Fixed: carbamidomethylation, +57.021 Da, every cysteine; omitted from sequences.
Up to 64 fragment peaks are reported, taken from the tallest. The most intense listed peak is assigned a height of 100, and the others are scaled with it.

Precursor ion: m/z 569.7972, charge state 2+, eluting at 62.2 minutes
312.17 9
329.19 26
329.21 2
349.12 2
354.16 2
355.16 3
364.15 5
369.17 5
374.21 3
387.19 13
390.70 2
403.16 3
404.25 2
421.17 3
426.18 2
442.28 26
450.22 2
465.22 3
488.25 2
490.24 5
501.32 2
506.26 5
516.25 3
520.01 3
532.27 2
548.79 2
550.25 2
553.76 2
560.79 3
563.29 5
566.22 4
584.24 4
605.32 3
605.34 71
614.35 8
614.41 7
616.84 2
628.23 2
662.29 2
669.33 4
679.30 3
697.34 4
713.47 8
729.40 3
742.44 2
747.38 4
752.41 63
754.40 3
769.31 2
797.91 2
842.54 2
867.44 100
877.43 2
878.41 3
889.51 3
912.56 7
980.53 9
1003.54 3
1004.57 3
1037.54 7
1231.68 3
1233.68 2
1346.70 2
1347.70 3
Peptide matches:
1) TGIDFYIPGR [very strong, 99%]
PTMs: none
Molecular formula: C53H79N13O15
Precursor error: -1.8 ppm
Matched intensity: 68%
Bond coverage: 7 of 9
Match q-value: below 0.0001
Neutral mass: 1137.580 Da
Peak annotations:
312.17	y3-NH3
329.19	y3
369.17	b4-H2O
374.21	internal YIP
387.19	b4
442.28	y4
516.25	b5-H2O
560.79	parent-H2O 2+
605.34	y5
679.30	b6-H2O
752.41	y6
867.44	y7
980.53	y8
1037.54	y9

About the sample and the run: The specimen is from Adineta vaga. Experimental condition: material: whole animal soluble protein extract. The sample was digested using trypsin. The data come from timsTOF Pro.